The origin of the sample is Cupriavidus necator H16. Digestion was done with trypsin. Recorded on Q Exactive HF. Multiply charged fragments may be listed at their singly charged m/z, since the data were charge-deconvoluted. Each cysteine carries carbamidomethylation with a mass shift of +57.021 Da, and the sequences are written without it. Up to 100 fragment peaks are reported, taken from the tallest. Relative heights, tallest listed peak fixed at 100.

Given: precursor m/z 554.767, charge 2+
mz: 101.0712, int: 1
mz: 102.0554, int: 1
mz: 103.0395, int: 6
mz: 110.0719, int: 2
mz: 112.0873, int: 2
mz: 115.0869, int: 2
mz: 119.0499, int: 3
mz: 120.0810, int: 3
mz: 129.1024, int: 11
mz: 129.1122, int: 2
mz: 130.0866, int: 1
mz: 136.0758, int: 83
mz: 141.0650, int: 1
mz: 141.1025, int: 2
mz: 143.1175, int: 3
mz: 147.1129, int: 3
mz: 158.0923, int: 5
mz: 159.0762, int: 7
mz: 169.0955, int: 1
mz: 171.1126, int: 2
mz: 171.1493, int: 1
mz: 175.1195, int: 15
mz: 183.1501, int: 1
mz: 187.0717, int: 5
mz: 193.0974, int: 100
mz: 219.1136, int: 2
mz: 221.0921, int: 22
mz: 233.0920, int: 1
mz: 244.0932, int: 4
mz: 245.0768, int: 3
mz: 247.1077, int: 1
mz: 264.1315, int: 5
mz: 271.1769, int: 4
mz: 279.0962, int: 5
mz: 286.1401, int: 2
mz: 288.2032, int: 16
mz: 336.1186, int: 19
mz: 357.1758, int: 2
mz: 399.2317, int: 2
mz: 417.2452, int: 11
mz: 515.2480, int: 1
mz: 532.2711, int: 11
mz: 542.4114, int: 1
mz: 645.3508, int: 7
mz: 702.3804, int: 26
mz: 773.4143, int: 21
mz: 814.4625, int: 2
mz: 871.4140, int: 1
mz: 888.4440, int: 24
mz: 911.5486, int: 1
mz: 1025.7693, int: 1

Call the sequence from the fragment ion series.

Precursor m/z 554.767, charge 2+, neutral mass 1107.519 Da.

y series, C-terminal end first, starting from the mass of water plus a proton (19.018):
y1 175.1195: +156.1017 = R
y2 288.2032: +113.0837 = L/I
y3 417.2452: +129.0420 = E
y4 532.2711: +115.0259 = D
y5 645.3508: +113.0797 = L/I
y6 702.3804: +57.0296 = G
y7 773.4143: +71.0339 = A
y8 888.4440: +115.0297 = D
From the end of the y ladder to the whole peptide (MH+): 220.08 = perhaps G + Y (order unknown)

b series, read from the N-terminus, starting from a proton (1.007):
b2 221.0921: +220.0848 = perhaps G + Y (order unknown)
b3 336.1186: +115.0265 = D

Result: [220.0848 Da]DAGLDELR, incomplete where a mass is shown. Read L as L or I.

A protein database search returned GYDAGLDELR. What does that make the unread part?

220.0848: GY, 220.085 by calculation
Calculated mass 1107.520 Da; observed 1107.519 Da.

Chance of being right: 0.99
Ion assignments: immonium E (102.06), immonium R-NH3 (112.09), immonium R (129.11), immonium Y (136.08), int(GL-CO) (143.12), y1-NH3 (158.09), int(DA-CO) (159.08), int(GL) (171.11), y1 (175.12), int(DA) (187.07), a2 (193.10), b2 (221.09), int(DAG) (244.09), int(DE) (245.08), y2-NH3 (271.18), int(YD) (279.10), int(GLD) (286.14), y2 (288.20), b3 (336.12), int(DAGL) (357.18), y3-H2O (399.23), y3 (417.25), y4-NH3 (515.25), y4 (532.27), y5 (645.35), y6 (702.38), y7 (773.41), y8-NH3 (871.41), y8 (888.44)